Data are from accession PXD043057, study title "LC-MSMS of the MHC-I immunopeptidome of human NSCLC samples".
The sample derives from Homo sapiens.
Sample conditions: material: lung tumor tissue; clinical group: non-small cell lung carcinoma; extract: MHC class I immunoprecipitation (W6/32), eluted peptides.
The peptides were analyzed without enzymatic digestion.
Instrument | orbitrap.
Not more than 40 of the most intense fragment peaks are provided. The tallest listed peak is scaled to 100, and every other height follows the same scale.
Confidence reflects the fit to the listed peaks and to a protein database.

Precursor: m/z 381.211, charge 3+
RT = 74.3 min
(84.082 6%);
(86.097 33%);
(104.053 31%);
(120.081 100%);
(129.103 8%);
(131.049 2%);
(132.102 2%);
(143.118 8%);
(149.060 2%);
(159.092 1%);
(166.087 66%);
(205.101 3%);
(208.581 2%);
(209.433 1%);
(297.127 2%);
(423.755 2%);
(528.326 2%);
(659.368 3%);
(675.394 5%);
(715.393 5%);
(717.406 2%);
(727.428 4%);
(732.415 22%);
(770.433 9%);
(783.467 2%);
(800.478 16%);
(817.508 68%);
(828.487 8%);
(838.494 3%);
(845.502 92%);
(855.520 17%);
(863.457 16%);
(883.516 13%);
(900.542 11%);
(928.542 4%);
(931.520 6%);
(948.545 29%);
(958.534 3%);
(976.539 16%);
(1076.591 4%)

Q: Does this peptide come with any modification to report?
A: No, nothing to report.

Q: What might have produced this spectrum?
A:
1. KRKDFGIMF (almost certain)

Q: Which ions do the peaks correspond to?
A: 166.087: y1, 297.127: y2, 528.326: b4, 675.394: b5, 732.415: b6, 845.502: b7, 976.539: b8, 715.393: b6-NH3, 958.534: b8-H2O, 817.508: a7, 948.545: a8, 84.082: Imm-K-NH3, 86.097: Imm-L/I, 104.053: Imm-M, 120.081: Imm-F

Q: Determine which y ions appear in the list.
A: y1 and y2.